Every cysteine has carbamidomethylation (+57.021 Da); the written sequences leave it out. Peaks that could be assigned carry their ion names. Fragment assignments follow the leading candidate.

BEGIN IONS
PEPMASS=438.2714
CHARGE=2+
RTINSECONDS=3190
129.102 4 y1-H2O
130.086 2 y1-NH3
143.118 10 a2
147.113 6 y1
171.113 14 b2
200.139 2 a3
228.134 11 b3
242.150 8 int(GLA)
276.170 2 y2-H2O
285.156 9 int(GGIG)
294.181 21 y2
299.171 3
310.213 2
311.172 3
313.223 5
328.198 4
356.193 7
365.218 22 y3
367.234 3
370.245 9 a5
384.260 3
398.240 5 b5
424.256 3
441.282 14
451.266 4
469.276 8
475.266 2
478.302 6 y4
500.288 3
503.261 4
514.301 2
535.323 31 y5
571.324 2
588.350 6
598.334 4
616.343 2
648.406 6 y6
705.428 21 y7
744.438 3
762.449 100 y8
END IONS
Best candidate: IGGIGLAFK - high
Modified residues: none
Precursor error: +0.7 ppm
Matched intensity: 77%
Cleavages seen: 8 of 8
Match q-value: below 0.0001
Species: Staphylococcus aureus
Measured neutral mass: 874.528 Da

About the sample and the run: The sample was taken from Staphylococcus aureus. The proteins were cleaved with trypsin. Source instrument: Orbitrap Fusion Lumos.